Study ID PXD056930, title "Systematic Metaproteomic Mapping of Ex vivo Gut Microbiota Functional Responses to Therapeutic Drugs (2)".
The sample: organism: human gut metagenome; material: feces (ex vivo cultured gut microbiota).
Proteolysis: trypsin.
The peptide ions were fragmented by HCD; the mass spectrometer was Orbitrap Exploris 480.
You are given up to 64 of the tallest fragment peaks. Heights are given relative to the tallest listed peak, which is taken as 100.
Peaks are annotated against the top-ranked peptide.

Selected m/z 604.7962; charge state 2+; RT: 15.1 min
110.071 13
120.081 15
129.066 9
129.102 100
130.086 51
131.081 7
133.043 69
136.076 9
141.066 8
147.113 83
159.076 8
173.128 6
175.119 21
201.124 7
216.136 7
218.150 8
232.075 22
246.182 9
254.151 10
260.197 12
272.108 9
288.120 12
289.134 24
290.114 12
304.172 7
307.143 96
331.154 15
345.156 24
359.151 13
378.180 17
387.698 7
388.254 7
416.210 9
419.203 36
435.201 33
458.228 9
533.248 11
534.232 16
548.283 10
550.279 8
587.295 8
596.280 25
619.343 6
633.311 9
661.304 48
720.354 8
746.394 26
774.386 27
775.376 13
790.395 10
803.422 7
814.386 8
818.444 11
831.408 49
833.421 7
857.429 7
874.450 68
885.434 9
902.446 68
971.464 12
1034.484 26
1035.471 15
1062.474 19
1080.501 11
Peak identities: 147.113 y1+ +K, 307.143 y2+ +C[+57.0215], 378.180 y3+ +A, 435.201 y4+ +G, 548.283 y5+ +L, 304.172 b2+ +RF, 419.203 b3+ +D, 533.248 b4+ +N, 661.304 b5+ +Q, 331.154 b5++, 774.386 b6+ +L, 387.698 b6++, 831.408 b7+ +G, 416.210 b7++, 902.446 b8+ +A, 1062.474 b9+ +C[+57.0215], 129.102 y1-H2O+, 130.086 y1-NH3+, 289.134 y2-H2O+, 290.114 y2-NH3+, 814.386 b7-NH3+, 633.311 a5+, 746.394 a6+, 874.450 a8+, 1034.484 a9+, 596.280 prec-NH3++, 129.066 int. GA, 232.075 int. AC[+57.0215], 120.081 immonium F, 133.043 immonium C(cam)
Putative IDs:
* RFDNQLGAC[+57.0215]K	99%
Modified residues: carbamidomethylation on C9; Chemical formula: C50H81N17O16S; Calculated monoisotopic mass: 1207.5768 Da; Error: +0.9 ppm; Share of listed intensity explained: 74%; Backbone bonds with an ion: 8 of 9; Precursor neutral mass: 1207.578 Da; Stretches of unproven order: R1-F2